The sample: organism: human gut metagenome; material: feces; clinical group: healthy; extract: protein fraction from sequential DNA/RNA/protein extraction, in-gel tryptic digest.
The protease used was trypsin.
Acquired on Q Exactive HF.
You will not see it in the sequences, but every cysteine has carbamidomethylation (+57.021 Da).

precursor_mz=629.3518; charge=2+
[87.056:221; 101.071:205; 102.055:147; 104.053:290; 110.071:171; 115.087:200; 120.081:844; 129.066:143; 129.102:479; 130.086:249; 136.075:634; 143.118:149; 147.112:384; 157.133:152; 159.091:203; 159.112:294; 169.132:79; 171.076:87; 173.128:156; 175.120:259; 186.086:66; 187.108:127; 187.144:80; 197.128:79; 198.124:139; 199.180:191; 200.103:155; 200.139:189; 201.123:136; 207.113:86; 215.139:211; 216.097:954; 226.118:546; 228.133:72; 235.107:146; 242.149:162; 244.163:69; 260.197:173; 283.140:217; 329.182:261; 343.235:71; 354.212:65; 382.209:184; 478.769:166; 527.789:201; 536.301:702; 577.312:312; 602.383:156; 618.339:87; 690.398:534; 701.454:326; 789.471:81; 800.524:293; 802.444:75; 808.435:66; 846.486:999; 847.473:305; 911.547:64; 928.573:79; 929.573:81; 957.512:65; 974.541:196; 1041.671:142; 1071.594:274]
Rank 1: SVPQGVIGLMTR (confident)
Elemental formula: C54H96N16O16S | Share of listed intensity explained: 34% | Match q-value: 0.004 | Neutral mass: 1256.689 Da
Ion assignments:
[87.056:221 (unknown); 101.071:205 (imm(Q)); 102.055:147 (unknown); 104.053:290 (imm(M)); 110.071:171 (unknown); 115.087:200 (unknown); 120.081:844 (unknown); 129.066:143 (unknown); 129.102:479 (unknown); 130.086:249 (unknown); 136.075:634 (unknown); 143.118:149 (unknown); 147.112:384 (unknown); 157.133:152 (unknown); 159.091:203 (unknown); 159.112:294 (a2); 169.132:79 (unknown); 171.076:87 (unknown); 173.128:156 (unknown); 175.120:259 (y1); 186.086:66 (unknown); 187.108:127 (b2); 187.144:80 (unknown); 197.128:79 (unknown); 198.124:139 (unknown); 199.180:191 (unknown); 200.103:155 (unknown); 200.139:189 (unknown); 201.123:136 (unknown); 207.113:86 (unknown); 215.139:211 (unknown); 216.097:954 (unknown); 226.118:546 (unknown); 228.133:72 (unknown); 235.107:146 (unknown); 242.149:162 (unknown); 244.163:69 (unknown); 260.197:173 (unknown); 283.140:217 (internal-PQG); 329.182:261 (unknown); 343.235:71 (unknown); 354.212:65 (unknown); 382.209:184 (internal-VPQG); 478.769:166 (y9-H2O 2+); 527.789:201 (y10-NH3 2+); 536.301:702 (y10 2+); 577.312:312 (y5); 602.383:156 (unknown); 618.339:87 (unknown); 690.398:534 (y6); 701.454:326 (unknown); 789.471:81 (y7); 800.524:293 (unknown); 802.444:75 (unknown); 808.435:66 (unknown); 846.486:999 (y8); 847.473:305 (unknown); 911.547:64 (unknown); 928.573:79 (unknown); 929.573:81 (unknown); 957.512:65 (y9-NH3); 974.541:196 (y9); 1041.671:142 (unknown); 1071.594:274 (y10)]